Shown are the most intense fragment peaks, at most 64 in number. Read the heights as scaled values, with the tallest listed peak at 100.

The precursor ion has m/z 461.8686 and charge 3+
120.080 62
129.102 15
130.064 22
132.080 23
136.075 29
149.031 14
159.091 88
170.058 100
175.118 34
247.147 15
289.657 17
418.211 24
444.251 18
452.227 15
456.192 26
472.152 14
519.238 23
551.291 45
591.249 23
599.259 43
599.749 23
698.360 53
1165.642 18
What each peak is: Imm-F at 120.080, Imm-Y at 136.075, Imm-W at 159.091, y1 at 175.118, y6(2+) at 418.211, y3 at 452.227, precursor-NH3(3+) at 456.192, y8(2+) at 519.238, y4 at 551.291, y9(2+) at 599.259, y5 at 698.360
Hits:
* WC(cam)SDHFVNYR: secure, 99%
Monoisotopic mass: 1382.5826 Da
Explained intensity: 59%
Backbone bonds with an ion: 7 of 9

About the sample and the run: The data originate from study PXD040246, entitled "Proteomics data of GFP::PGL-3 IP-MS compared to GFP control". Sample organism: Caenorhabditis elegans. Conditions of this sample: material: embryos; treatment: heat stress (26 °C); extract: GFP-Trap immunoprecipitation. For digestion, trypsin was used. Spectra were recorded on Orbitrap Exploris 480 using HCD fragmentation.